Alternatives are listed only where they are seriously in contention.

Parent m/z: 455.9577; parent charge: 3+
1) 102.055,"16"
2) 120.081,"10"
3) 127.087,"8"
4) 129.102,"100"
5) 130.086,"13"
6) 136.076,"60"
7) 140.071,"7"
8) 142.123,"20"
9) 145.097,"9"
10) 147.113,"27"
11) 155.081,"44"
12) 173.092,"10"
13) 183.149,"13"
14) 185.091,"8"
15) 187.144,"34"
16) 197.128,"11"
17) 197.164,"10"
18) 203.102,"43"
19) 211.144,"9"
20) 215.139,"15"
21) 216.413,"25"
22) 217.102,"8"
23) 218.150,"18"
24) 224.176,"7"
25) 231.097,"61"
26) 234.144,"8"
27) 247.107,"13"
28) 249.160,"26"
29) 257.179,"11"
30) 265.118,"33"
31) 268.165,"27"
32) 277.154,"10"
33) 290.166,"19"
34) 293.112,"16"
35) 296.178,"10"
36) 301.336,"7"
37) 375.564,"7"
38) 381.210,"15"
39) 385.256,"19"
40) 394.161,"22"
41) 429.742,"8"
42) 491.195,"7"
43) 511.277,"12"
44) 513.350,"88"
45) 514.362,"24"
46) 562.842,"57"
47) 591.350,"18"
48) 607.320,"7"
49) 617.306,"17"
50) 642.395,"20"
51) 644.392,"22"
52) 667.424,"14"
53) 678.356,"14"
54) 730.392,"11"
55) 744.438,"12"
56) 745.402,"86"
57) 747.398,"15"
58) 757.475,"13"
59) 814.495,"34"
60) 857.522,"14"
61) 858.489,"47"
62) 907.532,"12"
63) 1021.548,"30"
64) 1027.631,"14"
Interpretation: KLPGIIARIGEAK
Certainty: fairly confident
Also possible: none close
Elemental formula: C62H112N18O16 | Share of listed intensity explained: 20% | Bonds covered: 6 of 12 | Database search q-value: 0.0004 | Protein match: Histamine N-methyltransferase (Hnmt, Q91VF2) | Species: Mus musculus | Neutral mass: 1364.851 Da
Peak identities:
ion	m/z
y1-H2O	129.102
y11++	562.842
y1	147.113
y2	218.150
imm(E)	102.055
y10	1027.631
y8	857.522
y1-NH3	130.086
y7	744.438
b2-H2O	224.176
y11+++	375.564
Probably co-isolated: ITEYLCEPLRK (3+, m/z 455.58): b2 215.139, y4 513.350, y5 642.395, y6 745.402, y7 858.489, y8 1021.548

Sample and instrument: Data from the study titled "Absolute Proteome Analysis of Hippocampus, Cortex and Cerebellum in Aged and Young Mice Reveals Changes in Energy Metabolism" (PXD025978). The biological source of the sample is Mus musculus. The sample: strain: C57BL/10J; extract: SDS lysate, MED FASP LysC and trypsin digest. Proteins were digested with trypsin. The instrument was Q Exactive HF, and the fragmentation method was HCD.